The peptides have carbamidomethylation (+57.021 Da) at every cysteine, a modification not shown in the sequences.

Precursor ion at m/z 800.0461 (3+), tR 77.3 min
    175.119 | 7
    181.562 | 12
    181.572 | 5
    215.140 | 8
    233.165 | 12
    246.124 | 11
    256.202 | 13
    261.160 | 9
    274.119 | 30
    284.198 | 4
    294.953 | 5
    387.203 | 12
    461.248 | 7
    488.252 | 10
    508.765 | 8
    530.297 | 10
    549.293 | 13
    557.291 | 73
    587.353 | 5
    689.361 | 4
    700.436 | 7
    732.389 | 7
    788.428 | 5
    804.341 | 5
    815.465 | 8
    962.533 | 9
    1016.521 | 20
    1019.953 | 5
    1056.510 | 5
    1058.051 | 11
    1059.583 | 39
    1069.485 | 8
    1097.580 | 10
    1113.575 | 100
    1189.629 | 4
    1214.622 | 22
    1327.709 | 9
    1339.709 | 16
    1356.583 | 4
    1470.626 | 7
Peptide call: IFVGNIFHNADDCYSELLDR (prob. 0.90)
PTMs: only the fixed ones; Theoretical neutral mass: 2397.1059 Da; Mass error: +4.4 ppm; Explained intensity: 42%; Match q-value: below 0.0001; Protein: 60S ribosome subunit biogenesis protein NOP8 (NOP8, Q08287); Position in protein: 9-28; Organism: Saccharomyces cerevisiae; Precursor neutral mass: 2397.116 Da; Residues the ladder does not order: I1-F2, G4-F7, D11-Y14, S15-D19
Assignments:
b10	1113.58
b10(2+)	557.29
a2	233.17
b2	261.16
y18(2+)	1069.49
y1	175.12
y12	1470.63
y6	732.39
y17(2+)	1019.95
y13(2+)	804.34
y11	1356.58
Probable co-eluting peptide: SWLTPPMVLDATNR, charge 2, m/z 800.92; its peaks: b2 274.12, b3 387.20, y4 461.25, b4 488.25, y6 689.36, y7 788.43, y9 1016.52, y11 1214.62, y12 1327.71

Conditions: Sample species: Saccharomyces cerevisiae. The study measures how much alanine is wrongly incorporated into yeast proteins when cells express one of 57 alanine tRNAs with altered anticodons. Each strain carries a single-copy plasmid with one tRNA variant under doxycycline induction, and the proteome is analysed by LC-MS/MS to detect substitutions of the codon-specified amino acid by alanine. Sample conditions: material: cells; medium: medium lacking leucine and uracil. The enzyme used for digestion was trypsin. Data were collected with HCD fragmentation on Orbitrap Eclipse.